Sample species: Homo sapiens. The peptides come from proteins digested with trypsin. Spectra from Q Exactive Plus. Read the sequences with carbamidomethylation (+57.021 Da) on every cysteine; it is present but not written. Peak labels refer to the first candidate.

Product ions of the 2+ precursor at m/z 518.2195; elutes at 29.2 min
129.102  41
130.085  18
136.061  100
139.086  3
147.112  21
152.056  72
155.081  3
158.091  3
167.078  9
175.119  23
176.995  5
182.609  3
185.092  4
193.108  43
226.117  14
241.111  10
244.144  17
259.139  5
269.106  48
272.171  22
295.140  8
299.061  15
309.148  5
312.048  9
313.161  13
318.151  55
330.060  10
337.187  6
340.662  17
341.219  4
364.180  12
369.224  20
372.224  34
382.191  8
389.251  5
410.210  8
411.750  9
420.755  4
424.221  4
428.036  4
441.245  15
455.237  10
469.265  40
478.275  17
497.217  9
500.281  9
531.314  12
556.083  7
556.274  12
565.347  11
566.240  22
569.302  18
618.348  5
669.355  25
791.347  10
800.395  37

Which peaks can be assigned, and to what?
y1: 147.112
y3: 372.224
b2: 269.106
b3: 382.191
b4: 497.217
y1-H2O: 129.102
y1-NH3: 130.085
y4-H3PO4: 441.245
y5-H3PO4: 556.274
y6-H3PO4: 669.355
y7-H3PO4: 800.395
b3-H2O: 364.180
b5-H3PO4: 566.240
b7-H3PO4: 791.347
a2: 241.111

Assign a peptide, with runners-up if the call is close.
HMLDS[Phospho]PQK
Match probability: 99%

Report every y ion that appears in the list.
y1 and y3.

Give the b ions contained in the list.
b2, b3 and b4.

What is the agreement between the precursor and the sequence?
From the calculated m/z, 518.2201, an error of -1.1 ppm follows.